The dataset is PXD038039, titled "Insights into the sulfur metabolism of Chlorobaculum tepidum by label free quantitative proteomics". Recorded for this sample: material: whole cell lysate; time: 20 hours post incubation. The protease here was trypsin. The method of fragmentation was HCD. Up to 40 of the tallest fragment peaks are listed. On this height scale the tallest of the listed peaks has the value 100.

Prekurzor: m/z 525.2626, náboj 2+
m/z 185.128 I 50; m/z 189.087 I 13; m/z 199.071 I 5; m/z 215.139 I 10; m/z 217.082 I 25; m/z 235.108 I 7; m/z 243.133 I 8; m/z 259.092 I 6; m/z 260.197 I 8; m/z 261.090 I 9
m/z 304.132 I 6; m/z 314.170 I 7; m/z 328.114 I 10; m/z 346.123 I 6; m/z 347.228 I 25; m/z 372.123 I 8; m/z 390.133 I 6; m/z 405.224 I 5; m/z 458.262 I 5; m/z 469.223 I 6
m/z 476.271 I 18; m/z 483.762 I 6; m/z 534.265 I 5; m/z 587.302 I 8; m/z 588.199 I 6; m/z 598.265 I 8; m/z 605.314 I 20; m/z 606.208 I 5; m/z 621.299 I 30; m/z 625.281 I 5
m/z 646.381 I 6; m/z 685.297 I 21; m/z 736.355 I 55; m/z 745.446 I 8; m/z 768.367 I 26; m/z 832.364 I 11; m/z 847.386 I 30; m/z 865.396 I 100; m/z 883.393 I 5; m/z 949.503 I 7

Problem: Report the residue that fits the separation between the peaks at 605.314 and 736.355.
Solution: The gap is 131.041, which matches methionine (M), residue mass 131.040.

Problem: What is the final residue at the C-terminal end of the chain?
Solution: Lysine [K].

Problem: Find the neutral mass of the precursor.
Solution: Neutral mass = 2 × (m/z − 1.00728) = 1048.511 Da.

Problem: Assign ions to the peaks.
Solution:
260.20	y(2)
347.23	y(3)
476.27	y(4)
605.31	y(5)
736.36	y(6)
865.40	y(7)
185.13	b(2)
314.17	b(3)
458.26	y(4)-H2O
587.30	y(5)-H2O
847.39	y(7)-H2O
189.09	internal ES-CO
199.07	internal ES-H2O
215.14	internal LE-CO
217.08	internal ES
243.13	internal LE
259.09	internal EE
261.09	internal EM
328.11	internal EES-H2O
346.12	internal EES
372.12	internal EME-H2O
390.13	internal EME

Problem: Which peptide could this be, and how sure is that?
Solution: ALEMEESLK, 0.99

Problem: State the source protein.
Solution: NADH-quinone oxidoreductase subunit D (nuoD, Q8KEC0), residues 292 to 300.

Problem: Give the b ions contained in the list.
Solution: b2 and b3.

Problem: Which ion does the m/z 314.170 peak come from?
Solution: The m/z 314.170 peak is b(3), meaning the first 3 residues (ALE), charge 1+.

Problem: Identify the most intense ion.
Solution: The peak at m/z 865.396 belongs to y(7), i.e. the last 7 residues (EMEESLK), charge 1+.